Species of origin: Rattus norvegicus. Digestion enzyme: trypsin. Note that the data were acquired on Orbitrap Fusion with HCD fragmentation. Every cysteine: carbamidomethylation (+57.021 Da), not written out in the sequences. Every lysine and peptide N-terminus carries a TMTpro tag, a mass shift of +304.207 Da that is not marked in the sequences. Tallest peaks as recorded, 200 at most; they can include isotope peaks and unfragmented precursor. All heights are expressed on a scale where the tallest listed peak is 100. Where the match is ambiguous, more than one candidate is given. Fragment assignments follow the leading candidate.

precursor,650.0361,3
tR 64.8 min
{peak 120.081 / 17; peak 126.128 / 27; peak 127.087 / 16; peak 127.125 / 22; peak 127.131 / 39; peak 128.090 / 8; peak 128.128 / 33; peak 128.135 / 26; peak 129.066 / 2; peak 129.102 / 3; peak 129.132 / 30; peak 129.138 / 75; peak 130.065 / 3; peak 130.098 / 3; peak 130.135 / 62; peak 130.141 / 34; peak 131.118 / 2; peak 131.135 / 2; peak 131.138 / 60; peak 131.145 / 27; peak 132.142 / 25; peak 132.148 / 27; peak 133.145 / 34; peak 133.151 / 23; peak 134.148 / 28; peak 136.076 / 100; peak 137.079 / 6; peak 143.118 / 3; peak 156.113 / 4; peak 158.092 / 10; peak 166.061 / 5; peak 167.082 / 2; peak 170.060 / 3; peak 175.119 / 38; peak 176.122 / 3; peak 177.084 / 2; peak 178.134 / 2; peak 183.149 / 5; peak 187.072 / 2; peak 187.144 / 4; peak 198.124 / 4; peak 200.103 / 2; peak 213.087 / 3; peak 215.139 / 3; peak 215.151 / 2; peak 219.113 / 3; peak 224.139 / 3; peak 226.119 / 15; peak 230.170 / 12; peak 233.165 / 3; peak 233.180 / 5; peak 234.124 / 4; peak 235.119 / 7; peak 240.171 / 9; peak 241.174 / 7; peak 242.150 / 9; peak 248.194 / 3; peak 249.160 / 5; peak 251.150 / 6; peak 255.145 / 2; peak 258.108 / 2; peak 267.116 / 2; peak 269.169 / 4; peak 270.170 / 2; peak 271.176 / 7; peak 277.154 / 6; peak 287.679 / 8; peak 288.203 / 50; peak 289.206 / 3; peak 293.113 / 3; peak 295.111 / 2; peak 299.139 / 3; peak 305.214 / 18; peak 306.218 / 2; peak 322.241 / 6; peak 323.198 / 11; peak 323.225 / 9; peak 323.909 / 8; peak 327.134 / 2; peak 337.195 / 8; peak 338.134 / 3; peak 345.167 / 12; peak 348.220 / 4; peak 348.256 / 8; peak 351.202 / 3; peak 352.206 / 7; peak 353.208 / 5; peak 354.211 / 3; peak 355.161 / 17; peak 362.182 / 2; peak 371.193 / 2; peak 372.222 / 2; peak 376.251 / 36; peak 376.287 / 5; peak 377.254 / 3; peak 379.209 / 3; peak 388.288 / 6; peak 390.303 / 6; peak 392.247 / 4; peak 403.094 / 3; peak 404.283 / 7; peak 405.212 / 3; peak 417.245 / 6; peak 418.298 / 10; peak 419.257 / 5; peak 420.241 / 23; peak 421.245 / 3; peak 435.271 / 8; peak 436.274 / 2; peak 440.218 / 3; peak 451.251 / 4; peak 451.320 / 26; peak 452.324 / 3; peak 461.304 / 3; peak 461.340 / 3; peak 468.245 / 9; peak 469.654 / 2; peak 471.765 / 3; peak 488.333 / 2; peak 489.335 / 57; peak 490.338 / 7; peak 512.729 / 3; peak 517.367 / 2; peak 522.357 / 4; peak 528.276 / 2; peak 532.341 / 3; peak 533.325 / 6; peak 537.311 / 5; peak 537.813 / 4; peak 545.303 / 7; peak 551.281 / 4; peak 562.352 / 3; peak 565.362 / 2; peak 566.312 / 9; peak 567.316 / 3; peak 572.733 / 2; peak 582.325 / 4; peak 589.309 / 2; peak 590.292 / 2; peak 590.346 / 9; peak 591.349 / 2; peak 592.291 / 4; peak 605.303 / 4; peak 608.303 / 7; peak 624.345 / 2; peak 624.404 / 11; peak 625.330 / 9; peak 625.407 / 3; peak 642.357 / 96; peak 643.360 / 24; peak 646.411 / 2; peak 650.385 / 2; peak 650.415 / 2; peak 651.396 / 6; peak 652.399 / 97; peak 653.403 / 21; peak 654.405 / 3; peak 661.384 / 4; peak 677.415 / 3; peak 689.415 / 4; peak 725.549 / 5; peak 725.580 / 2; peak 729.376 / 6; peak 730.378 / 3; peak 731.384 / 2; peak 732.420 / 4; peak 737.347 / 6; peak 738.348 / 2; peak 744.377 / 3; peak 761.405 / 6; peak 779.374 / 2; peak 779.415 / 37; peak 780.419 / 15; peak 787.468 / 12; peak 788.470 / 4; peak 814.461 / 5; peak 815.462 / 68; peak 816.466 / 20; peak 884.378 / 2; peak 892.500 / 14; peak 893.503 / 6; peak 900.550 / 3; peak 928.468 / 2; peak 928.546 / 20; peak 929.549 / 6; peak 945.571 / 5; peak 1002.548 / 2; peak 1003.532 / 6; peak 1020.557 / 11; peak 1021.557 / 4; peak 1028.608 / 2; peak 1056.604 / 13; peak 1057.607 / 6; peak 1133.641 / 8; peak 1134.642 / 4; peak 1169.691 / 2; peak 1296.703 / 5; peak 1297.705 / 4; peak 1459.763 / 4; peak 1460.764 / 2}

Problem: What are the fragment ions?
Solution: y1 +R = 175.119; y2 +L = 288.203; y3 +E = 417.245; y4 +Q = 545.303; y5 +P = 642.357; y6 +H = 779.415; y7 +I = 892.500; y8 +Q = 1020.557; y9 +L = 1133.641; y10 +Y = 1296.703; y11 +Y = 1459.763; b1 +A = 376.251; b2 +L = 489.335; b3 +Y = 652.399; b4 +Y = 815.462; b5 +L = 928.546; b6 +Q = 1056.604; b7 +I = 1169.691; y1-NH3 = 158.092; y2-NH3 = 271.176; y4-NH3 = 528.276; y5-H2O = 624.345; y5-NH3 = 625.330; y6-H2O = 761.405; y8-H2O = 1002.548; y8-NH3 = 1003.532; a1 = 348.256; a2 = 461.340; a3 = 624.404; a4 = 787.468; a5 = 900.550; a6 = 1028.608; int(PQ-CO) = 198.124; int(PQ) = 226.119; int(HP) = 235.119; int(LQ) = 242.150; int(LY-CO) = 249.160; int(IH) = 251.150; int(QE) = 258.108; int(LY) = 277.154; int(YY-CO) = 299.139; int(YY) = 327.134; int(PQE) = 355.161; int(QEL) = 371.193; int(QIH) = 379.209; int(YLQ) = 405.212; int(LYY) = 440.218; int(PQEL) = 468.245; immonium Y = 136.076; tag ion = 305.214; reporter ion = 126.128; reporter ion = 127.125; reporter ion = 127.131; reporter ion = 128.128; reporter ion = 128.135; reporter ion = 129.132; reporter ion = 129.138; reporter ion = 130.135; reporter ion = 130.141; reporter ion = 131.135; reporter ion = 131.138; reporter ion = 131.145; reporter ion = 132.142; reporter ion = 132.148; reporter ion = 133.145; reporter ion = 133.151; reporter ion = 134.148; immonium Y M+1 = 137.079; y1 M+1 = 176.122; y2 M+1 = 289.206; tag ion M+1 = 306.218; b1 M+1 = 377.254; b2 M+1 = 490.338; a3 M+1 = 625.407; y5 M+1 = 643.360; b3 M+1 = 653.403; b3 M+2 = 654.405; y6 M+1 = 780.419; a4 M+1 = 788.470; b4 M+1 = 816.466; y7 M+1 = 893.503; b5 M+1 = 929.549; y8 M+1 = 1021.557; b6 M+1 = 1057.607; y9 M+1 = 1134.642; y10 M+1 = 1297.705; y11 M+1 = 1460.764

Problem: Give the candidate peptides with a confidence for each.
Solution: ALYYLQIHPQELR, probability 0.99

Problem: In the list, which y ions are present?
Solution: y1, y2, y3, y4, y5, y6, y7, y8, y9, y10 and y11.

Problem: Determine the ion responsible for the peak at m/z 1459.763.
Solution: Assignment for m/z 1459.763: y11, i.e. the last 11 residues (YYLQIHPQELR), charge 1+.

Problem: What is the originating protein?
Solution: DNA damage-binding protein 1 (Ddb1, Q9ESW0), residues 515 to 527.

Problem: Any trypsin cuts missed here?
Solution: No.